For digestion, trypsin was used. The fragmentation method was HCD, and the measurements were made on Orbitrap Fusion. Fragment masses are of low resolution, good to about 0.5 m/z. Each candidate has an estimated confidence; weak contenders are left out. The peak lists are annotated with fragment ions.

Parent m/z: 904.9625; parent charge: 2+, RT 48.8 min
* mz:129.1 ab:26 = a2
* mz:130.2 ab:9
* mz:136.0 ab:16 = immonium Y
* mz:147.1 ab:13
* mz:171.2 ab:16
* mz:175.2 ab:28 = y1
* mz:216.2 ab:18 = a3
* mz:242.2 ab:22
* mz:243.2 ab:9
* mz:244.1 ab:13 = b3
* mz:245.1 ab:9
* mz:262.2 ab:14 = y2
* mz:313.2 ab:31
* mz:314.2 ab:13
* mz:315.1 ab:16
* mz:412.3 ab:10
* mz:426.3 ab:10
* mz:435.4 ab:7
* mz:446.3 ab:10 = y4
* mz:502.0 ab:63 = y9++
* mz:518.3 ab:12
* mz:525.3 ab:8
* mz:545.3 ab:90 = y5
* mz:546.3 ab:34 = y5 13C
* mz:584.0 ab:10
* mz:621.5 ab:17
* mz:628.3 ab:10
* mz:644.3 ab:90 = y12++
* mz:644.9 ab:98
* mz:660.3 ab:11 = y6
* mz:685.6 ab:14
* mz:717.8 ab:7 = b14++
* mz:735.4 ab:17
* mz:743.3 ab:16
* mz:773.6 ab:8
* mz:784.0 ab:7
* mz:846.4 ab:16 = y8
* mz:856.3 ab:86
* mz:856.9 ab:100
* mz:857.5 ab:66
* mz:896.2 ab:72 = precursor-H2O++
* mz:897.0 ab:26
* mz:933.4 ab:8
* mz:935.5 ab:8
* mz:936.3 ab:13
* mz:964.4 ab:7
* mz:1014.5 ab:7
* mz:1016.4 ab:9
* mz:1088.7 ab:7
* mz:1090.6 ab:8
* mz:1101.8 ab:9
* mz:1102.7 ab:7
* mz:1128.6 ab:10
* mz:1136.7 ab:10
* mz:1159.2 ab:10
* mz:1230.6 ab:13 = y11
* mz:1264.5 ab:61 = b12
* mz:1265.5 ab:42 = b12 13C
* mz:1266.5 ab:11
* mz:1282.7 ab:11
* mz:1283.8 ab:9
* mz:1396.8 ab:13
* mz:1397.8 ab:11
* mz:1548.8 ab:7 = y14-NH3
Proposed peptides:
  GVSYDGLDRSVDVAISR, probability 0.99
Formula: C76H125N23O28 | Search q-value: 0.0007 | Stretches of unproven order: G1-S3, Y4-D5, L7-D8, S10-V11